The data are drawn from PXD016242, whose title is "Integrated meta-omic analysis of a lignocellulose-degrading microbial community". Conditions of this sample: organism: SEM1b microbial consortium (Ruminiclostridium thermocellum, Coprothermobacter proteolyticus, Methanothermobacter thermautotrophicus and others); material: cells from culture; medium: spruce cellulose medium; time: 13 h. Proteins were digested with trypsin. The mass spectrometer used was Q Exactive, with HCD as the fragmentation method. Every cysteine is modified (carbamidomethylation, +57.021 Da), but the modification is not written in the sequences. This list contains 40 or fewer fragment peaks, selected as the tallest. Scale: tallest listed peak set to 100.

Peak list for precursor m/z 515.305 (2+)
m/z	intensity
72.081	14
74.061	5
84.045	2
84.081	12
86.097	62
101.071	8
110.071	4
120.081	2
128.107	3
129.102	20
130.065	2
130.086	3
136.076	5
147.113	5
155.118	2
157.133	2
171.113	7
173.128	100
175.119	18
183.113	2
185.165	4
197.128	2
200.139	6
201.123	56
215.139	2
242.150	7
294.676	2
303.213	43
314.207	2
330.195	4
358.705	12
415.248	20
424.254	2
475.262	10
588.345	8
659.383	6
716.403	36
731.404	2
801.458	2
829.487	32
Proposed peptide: TVIGAIGDKR
Assignment confidence: high, 99%
Modified residues: none; Chemical formula: C44H80N14O14; Monoisotopic mass: 1028.5978 Da; Intensity explained: 86%; Bonds covered: 7 of 9; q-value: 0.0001; Protein match: Phospho-2-dehydro-3-deoxyheptonate aldolase (Cthe_0880, A3DDT5); Residues: 37-46; Protein's organism: Acetivibrio thermocellus; Observed mass: 1028.595 Da; Stretches of unproven order: T1-V2, G7-D8
Interpreted peaks:
72.081 imm. V
74.061 a1
84.081 imm. K-NH3
86.097 imm. L/I
171.113 internal-IG
173.128 a2
175.119 y1
183.113 b2-H2O
201.123 b2
242.150 internal-IGA
294.676 y5++
303.213 y2
314.207 b3
330.195 y6++
358.705 y7++
415.248 y8++
424.254 b5-H2O
475.262 y4
588.345 y5
659.383 y6
716.403 y7
829.487 y8